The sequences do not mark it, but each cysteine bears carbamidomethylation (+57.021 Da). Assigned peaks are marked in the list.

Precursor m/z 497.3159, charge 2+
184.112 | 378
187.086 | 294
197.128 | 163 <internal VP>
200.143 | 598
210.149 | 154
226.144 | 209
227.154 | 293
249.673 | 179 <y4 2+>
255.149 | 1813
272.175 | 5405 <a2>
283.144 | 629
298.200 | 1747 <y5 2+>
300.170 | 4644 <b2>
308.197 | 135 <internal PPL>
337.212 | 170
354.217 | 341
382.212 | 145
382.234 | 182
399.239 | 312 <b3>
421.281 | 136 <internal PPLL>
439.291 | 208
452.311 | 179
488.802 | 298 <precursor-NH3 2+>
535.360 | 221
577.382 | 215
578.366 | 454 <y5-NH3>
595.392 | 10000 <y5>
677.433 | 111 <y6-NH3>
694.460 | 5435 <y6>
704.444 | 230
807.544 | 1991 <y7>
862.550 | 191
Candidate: WLVPPLLR
Probability correct: 99%
Lower-ranked matches: none in contention
Calculated mass: 992.6171 Da | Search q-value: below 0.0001 | From protein: Putative dihydroorotate protein (CTHT_0037330, G0S7X5) | Taxon: Chaetomium thermophilum

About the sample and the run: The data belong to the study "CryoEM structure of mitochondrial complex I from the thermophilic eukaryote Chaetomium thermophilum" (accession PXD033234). The biological material was derived from Thermochaetoides thermophila. Recorded for this sample: material: purified mitochondrial complex I. Protein digestion was performed with trypsin. The measurements used Orbitrap Fusion Lumos as the mass spectrometer and HCD for fragmentation.